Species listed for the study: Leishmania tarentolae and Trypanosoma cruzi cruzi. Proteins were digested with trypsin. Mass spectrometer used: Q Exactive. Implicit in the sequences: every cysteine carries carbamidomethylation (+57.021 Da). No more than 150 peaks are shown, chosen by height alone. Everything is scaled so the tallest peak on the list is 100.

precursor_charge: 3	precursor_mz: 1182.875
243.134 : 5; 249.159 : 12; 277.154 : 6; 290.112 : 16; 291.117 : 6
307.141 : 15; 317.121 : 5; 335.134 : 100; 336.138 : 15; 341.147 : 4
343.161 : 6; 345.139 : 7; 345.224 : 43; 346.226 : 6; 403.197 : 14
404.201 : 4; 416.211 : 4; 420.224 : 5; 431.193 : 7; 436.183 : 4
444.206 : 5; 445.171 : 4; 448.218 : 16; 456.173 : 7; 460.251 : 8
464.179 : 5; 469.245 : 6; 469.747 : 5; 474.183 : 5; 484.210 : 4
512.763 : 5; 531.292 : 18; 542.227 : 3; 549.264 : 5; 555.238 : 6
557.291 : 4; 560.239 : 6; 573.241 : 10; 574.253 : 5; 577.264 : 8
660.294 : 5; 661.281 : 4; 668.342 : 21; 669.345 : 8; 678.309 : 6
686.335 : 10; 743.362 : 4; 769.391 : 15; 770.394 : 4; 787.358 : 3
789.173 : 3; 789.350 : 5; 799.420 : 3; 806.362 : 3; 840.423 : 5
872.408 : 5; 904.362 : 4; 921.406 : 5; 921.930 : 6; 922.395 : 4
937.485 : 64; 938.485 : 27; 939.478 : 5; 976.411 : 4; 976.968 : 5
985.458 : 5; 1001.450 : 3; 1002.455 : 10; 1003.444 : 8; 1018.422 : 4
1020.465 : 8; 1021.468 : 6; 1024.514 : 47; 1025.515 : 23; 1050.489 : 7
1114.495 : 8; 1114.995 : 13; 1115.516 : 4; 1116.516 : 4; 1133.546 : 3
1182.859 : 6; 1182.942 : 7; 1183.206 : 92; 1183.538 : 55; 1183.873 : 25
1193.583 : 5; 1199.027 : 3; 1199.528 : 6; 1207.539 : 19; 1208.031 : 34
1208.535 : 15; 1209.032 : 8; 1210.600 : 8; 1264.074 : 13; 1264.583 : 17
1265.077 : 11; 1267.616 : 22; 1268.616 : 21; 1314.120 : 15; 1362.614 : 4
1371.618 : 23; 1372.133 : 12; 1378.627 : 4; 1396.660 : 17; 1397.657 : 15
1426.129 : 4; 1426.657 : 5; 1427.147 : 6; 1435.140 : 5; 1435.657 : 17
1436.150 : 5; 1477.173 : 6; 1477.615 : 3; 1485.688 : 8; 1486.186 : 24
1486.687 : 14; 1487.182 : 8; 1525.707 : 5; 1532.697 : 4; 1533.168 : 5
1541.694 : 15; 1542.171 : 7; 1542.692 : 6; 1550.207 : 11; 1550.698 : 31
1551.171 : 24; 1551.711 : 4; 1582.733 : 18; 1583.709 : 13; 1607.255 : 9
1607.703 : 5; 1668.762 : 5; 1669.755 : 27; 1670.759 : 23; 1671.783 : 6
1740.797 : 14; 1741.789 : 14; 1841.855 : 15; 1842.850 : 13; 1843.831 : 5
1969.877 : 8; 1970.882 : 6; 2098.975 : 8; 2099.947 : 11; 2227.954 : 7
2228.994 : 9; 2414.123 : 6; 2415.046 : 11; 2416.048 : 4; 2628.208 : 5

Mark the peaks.
345.22 is y(3) +GLR; 460.25 is y(4) +D; 531.29 is y(5) +A; 668.34 is y(6) +H; 769.39 is y(7) +T; 840.42 is y(8) +A; 937.49 is y(9) +P; 469.25 is y(9)^2; 1024.51 is y(10) +S; 512.76 is y(10)^2; 1210.60 is y(11) +W; 1267.62 is y(12) +G; 1396.66 is y(13) +E; 1525.71 is y(14) +E; 1582.73 is y(15) +G; 1669.76 is y(16) +S; 1740.80 is y(17) +A; 1841.86 is y(18) +T; 1969.88 is y(19) +Q; 985.46 is y(19)^2; 2098.98 is y(20) +E; 2227.95 is y(21) +E; 1114.50 is y(21)^2; 1207.54 is y(22)^2 +W; 1264.07 is y(23)^2 +I; 1435.14 is y(26)^2 +QDV; 1485.69 is y(27)^2 +T; 1550.21 is y(28)^2 +E; 335.13 is b(3) +GNY; 448.22 is b(4) +I; 577.26 is b(5) +E; 678.31 is b(6) +T; 806.36 is b(7) +Q; 921.41 is b(8) +D; 1020.47 is b(9) +V; 1133.55 is b(10) +I; 1193.58 is y(11)-NH3; 1378.63 is y(13)-H2O; 1199.03 is y(22)-NH3^2; 1362.61 is y(25)-NH3^2; 1426.13 is y(26)-H2O^2; 1426.66 is y(26)-NH3^2; 1477.17 is y(27)-NH3^2; 1541.69 is y(28)-NH3^2; 317.12 is b(3)-H2O; 431.19 is b(4)-NH3; 560.24 is b(5)-NH3; 660.29 is b(6)-H2O; 661.28 is b(6)-NH3; 789.35 is b(7)-NH3; 904.36 is b(8)-NH3; 1002.46 is b(9)-H2O; 1003.44 is b(9)-NH3; 1115.52 is b(10)-H2O; 307.14 is a(3); 420.22 is a(4); 549.26 is a(5); 243.13 is internal IE; 249.16 is internal YI-CO; 277.15 is internal YI; 343.16 is internal QDV; 345.14 is internal TQD; 444.21 is internal TQDV; 445.17 is internal WEE; 474.18 is internal ETQD; 336.14 is b(3) isotope; 346.23 is y(3) isotope; 469.75 is y(9)^2 isotope; 669.35 is y(6) isotope; 770.39 is y(7) isotope; 938.49 is y(9) isotope; 1021.47 is b(9) isotope; 1025.52 is y(10) isotope; 1115.00 is y(21)^2 isotope; 1116.52 is b(10)-H2O isotope; 1199.53 is y(22)-NH3^2 isotope; 1208.03 is y(22)^2 isotope; 1208.54 is y(22)^2 2nd isotope; 1209.03 is y(22)^2 3rd isotope; 1264.58 is y(23)^2 isotope; 1265.08 is y(23)^2 2nd isotope; 1268.62 is y(12) isotope; 1397.66 is y(13) isotope; 1427.15 is y(26)-NH3^2 isotope; 1486.19 is y(27)^2 isotope; 1486.69 is y(27)^2 2nd isotope; 1487.18 is y(27)^2 3rd isotope; 1550.70 is y(28)^2 isotope; 1670.76 is y(16) isotope; 1741.79 is y(17) isotope; 1842.85 is y(18) isotope; 1970.88 is y(19) isotope

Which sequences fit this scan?
1) GNYIETQDVIWEEQTASGEEGWSPATHADGLR | 99%

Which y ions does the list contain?
y3, y4, y5, y6, y7, y8, y9, y10, y11, y12, y13, y14, y15, y16, y17, y18, y19, y20, y21, y22, y23, y26, y27 and y28.

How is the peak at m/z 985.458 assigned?
The peak at m/z 985.458 is y(19)^2: the last 19 residues (QTASGEEGWSPATHADGLR), charge 2+.